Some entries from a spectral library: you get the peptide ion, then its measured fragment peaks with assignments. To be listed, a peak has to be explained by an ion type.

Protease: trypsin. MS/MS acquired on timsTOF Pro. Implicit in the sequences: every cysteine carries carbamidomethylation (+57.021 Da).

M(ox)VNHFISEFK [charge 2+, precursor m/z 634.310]
492.241|246 = y4-H2O
498.207|194 = b4
510.254|606 = y4
602.309|343 = parent-CH4SO++
617.285|145 = a5
645.276|221 = b5
758.356|155 = b6
770.408|340 = y6
845.404|226 = b7
907.467|151 = y7
910.435|130 = b8-CH4SO
1121.519|135 = b9
1267.613|999 = parent
Certainty: secure, 99%

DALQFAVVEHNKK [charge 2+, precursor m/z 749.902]
389.248|246 = y3
427.245|314 = y7++
526.307|912 = y4
575.291|322 = b5
591.319|348 = y10-H2O++
637.339|269 = y5-H2O
655.350|931 = y5
656.871|272 = y11++
683.880|219 = y12-NH3++
754.408|405 = y6
844.457|219 = b8
853.488|742 = y7
907.487|999 = y8-NH3
924.519|764 = y8
1071.589|666 = y9
1182.622|477 = y10-NH3
Certainty: secure, 99%

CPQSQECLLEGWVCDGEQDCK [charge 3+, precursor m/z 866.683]
243.135|63 = internal LE
307.140|52 = y2
422.169|84 = y3
506.176|84 = y8++
550.232|170 = y4
570.250|88 = internal PQSQE
583.226|86 = b5-H2O
677.263|104 = y11++
736.293|248 = y6
851.315|175 = y7
890.310|463 = b7
994.328|119 = y8-NH3
1003.393|345 = b8
1011.347|999 = y8
1110.416|498 = y9
1116.475|289 = b9
1245.525|199 = b10
1296.494|155 = y10
1302.549|92 = b11
1353.517|191 = y11
1482.580|165 = y12
Certainty: secure, 99%